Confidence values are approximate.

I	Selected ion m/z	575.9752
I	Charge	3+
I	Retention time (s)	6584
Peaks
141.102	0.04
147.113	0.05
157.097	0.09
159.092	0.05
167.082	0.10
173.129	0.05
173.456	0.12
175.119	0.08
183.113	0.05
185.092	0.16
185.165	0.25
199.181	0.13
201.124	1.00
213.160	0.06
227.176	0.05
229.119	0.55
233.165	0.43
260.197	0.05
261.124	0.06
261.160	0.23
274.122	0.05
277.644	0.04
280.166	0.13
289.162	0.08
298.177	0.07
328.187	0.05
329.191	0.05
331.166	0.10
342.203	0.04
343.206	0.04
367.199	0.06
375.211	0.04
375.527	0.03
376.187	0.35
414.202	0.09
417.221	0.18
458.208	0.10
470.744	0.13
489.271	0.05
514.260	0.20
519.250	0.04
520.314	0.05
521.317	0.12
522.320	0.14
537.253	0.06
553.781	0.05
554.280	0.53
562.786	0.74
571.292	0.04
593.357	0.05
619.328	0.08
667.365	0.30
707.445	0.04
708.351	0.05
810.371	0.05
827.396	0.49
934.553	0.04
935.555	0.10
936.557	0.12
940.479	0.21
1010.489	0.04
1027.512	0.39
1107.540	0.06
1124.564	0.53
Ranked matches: {"DLFIIPSLC(cam)IHQNR": "very strong"}
Elemental formula: C77H124N22O21S
Calculated mass: 1724.9032 Da
Precursor mass error: +0.3 ppm
Backbone bonds with an ion: 12 of 13
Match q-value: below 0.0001
Protein match: M18 family aminopeptidase (HMPREF0397_1392, D5RDV7)
Position in protein: 149-162
Taxon: Fusobacterium nucleatum
Neutral mass: 1724.904 Da
Order not shown by the fragments: D1-L2
Marked peaks: 175.12 = y1; 289.16 = y2; 417.22 = y3; 554.28 = y4; 277.64 = y4++; 667.37 = y5; 827.40 = y6; 414.20 = y6++; 940.48 = y7; 470.74 = y7++; 1027.51 = y8; 514.26 = y8++; 1124.56 = y9; 562.79 = y9++; 619.33 = y10++; 229.12 = b2; 376.19 = b3; 489.27 = b4; 537.25 = y4-NH3; 810.37 = y6-NH3; 1010.49 = y8-NH3; 1107.54 = y9-NH3; 553.78 = y9-H2O++; 201.12 = a2; 157.10 = int PS-CO; 167.08 = int PS-H2O; 185.09 = int PS; 199.18 = int II-CO; 227.18 = int II; 233.17 = int LF-CO; 261.16 = int LF; 274.12 = int LC(cam); 280.17 = int IPS-H2O; 298.18 = int IPS; 458.21 = int PSLC(cam); 571.29 = int PSLC(cam)I; 708.35 = int PSLC(cam)IH

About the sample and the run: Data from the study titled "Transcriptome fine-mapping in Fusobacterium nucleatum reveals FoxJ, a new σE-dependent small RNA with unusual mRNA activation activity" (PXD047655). Source organism: Fusobacterium nucleatum subsp. nucleatum ATCC 23726. Recorded for this sample: strain: ATCC 23726; material: cells; genome: NZ_CP028109.1. Digestion enzyme: trypsin. Fragmentation: HCD; instrument: Orbitrap Fusion.